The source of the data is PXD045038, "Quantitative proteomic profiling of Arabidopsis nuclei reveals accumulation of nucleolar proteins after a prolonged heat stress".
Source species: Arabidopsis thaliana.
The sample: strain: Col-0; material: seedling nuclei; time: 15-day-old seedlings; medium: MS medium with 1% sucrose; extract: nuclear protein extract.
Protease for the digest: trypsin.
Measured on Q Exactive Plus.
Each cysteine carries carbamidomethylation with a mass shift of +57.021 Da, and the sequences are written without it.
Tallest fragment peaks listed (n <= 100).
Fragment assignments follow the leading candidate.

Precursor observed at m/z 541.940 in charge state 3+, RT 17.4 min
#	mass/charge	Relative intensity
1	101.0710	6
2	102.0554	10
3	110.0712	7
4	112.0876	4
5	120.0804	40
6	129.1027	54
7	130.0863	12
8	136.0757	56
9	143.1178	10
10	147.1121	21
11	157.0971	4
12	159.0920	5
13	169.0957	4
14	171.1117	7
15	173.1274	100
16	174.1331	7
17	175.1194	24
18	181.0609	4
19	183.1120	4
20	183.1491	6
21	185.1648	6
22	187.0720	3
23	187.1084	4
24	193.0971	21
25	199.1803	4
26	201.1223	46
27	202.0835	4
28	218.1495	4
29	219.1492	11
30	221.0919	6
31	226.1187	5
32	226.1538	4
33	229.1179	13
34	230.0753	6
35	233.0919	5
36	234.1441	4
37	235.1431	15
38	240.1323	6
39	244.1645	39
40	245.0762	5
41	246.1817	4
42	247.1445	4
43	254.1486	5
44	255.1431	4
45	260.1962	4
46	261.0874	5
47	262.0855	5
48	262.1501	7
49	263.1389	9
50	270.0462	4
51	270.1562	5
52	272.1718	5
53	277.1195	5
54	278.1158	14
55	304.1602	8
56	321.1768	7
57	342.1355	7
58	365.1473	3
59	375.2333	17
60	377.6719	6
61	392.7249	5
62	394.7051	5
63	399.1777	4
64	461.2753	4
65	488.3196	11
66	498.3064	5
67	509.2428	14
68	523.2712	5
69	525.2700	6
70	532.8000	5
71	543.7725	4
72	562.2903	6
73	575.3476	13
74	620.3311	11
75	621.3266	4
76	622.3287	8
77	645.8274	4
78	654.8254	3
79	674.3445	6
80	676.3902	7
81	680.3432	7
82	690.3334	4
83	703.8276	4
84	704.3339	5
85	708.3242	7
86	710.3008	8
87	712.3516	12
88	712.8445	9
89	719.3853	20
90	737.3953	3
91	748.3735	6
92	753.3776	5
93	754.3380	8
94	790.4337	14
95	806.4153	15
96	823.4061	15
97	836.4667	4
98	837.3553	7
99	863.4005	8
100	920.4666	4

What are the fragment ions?
* 175.1194 = y1 +R
* 262.1501 = y2 +S
* 375.2333 = y3 +L
* 488.3196 = y4 +I
* 575.3476 = y5 +S
* 676.3902 = y6 +T
* 790.4337 = y7 +N
* 654.8254 = y11 2+
* 712.3516 = y12 2+ +D
* 201.1223 = b2 +SL
* 645.8274 = y11-H2O 2+
* 680.3432 = y12-CH4SO 2+
* 703.8276 = y12-NH3 2+
* 183.1120 = b2-H2O
* 173.1274 = a2
* 102.0554 = immonium E
* 112.0876 = immonium R-NH3
* 174.1331 = a2 M+1
* 704.3339 = y12-NH3 2+ M+1

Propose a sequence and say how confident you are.
SLDEM(ox)NKNTSILSR
Probability: 99%

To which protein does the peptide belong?
MAR-binding filament-like protein 1 (MFP1, Q9LW85), residues 600 to 613 (not unique: other genes encoding it, 3).

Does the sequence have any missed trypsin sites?
Missed sites: 1, after K7.